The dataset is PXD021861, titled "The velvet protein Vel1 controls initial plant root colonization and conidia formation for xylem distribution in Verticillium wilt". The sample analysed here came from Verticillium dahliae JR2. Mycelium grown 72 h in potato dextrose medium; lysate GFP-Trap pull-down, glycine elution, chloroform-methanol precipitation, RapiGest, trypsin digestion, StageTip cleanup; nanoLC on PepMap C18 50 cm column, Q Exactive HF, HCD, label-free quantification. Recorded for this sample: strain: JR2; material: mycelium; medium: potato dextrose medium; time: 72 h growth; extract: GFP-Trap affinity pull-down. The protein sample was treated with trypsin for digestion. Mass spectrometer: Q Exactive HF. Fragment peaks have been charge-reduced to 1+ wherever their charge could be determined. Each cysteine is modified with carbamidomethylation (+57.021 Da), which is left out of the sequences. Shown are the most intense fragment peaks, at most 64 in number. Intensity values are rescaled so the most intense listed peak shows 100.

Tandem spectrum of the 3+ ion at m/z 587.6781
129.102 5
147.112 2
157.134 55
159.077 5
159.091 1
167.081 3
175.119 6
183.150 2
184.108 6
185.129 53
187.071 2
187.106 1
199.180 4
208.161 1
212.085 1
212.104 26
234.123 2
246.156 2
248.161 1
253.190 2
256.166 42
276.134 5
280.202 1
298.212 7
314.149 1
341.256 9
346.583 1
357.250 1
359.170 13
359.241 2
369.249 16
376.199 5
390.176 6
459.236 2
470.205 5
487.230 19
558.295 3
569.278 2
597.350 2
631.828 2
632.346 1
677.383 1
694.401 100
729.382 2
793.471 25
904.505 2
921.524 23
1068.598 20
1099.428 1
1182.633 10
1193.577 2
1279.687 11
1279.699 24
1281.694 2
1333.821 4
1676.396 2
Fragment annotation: 175.119 is y(1) +R, 246.156 is y(2) +A, 359.241 is y(3) +L, 597.350 is y(5) +TH, 694.401 is y(6) +P, 793.471 is y(7) +V, 921.524 is y(8) +Q, 1068.598 is y(9) +F, 1182.633 is y(10) +N, 1279.687 is y(11) +P, 185.129 is b(2) +AI, 256.166 is b(3) +A, 369.249 is b(4) +I, 677.383 is y(6)-NH3, 904.505 is y(8)-NH3, 631.828 is y(11)-NH3²⁺, 157.134 is a(2), 341.256 is a(4), 184.108 is int. PN-CO, 212.104 is int. PN, 276.134 is int. FQ, 298.212 is int. IAI, 359.170 is int. PNF, 390.176 is int. NFQ, 487.230 is int. PNFQ
Candidate sequences:
  AIAIIPNFQVPTHLAR | almost certain, 99%
Modified residues: none
Monoisotopic mass: 1760.0097 Da
Precursor mass error: +1.6 ppm
Matched intensity: 84%
Precursor neutral mass: 1760.012 Da